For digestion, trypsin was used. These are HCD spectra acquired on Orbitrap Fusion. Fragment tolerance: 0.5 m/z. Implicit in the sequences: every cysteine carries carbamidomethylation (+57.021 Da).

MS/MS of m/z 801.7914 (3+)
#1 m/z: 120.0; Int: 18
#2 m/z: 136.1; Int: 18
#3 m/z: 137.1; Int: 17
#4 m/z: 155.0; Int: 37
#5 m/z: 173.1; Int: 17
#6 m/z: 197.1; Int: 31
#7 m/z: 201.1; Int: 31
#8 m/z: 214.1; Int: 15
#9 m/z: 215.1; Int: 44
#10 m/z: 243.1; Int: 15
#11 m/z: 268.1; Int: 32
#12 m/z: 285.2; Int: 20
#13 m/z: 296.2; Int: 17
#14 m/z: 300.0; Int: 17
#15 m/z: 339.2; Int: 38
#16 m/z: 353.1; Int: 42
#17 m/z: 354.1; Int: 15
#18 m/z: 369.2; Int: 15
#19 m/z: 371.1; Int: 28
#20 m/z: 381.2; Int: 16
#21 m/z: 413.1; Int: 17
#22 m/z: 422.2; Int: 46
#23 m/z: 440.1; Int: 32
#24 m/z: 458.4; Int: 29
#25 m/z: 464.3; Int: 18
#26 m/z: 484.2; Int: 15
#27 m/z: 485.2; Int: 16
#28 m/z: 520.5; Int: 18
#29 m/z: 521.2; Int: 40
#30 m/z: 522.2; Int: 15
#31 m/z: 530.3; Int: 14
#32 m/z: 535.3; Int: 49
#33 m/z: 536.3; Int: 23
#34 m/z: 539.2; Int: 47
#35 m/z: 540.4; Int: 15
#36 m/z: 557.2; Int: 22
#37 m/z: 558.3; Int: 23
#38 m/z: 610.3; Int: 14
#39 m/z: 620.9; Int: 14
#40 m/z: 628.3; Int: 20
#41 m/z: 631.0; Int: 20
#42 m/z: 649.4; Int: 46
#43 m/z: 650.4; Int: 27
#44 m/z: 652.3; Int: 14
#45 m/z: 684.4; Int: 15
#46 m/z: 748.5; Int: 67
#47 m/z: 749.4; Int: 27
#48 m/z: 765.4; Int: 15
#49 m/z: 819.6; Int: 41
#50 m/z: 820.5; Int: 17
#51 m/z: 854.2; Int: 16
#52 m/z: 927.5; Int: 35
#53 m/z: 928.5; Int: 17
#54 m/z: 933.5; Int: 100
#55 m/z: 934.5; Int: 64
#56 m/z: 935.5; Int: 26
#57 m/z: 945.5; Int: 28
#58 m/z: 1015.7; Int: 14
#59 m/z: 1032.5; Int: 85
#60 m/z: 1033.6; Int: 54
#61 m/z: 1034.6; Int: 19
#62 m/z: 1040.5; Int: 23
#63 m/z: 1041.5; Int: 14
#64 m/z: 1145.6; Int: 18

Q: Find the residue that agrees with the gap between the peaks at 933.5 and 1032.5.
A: Gap 99.0: valine (V), residue mass 99.1.

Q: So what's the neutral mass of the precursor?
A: The value is 2402.352 Da, the product of (m/z − 1.00728) and 3.

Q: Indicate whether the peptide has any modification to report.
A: Yes. Modification list: a heavy SILAC label on K23.

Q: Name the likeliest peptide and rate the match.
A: EIQSVASETLISIVNAVNPVAIK(+8.01) - 99%

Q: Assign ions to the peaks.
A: y9 = 933.5 | y10 = 1032.5 | y7 = 748.5 | y9 iso1 = 934.5 | y10 iso1 = 1033.6 | y5 = 535.3 | b5-H2O = 539.2 | y6 = 649.4 | a2 = 215.1 | b3-H2O = 353.1 | y8 = 819.6 | y3 = 339.2 | y1 = 155.0 | b4-H2O = 440.1 | y2 = 268.1 | b3 = 371.1 | b9 = 945.5 | y7 iso1 = 749.4 | b10-H2O = 1040.5 | y5 iso1 = 536.3 | b5 = 557.2 | b6 = 628.3 | y11 = 1145.6 | y8 iso1 = 820.5 | b5-H2O iso1 = 540.4 | b2 = 243.1 | b12-H2O^2+ = 620.9 | b6-H2O = 610.3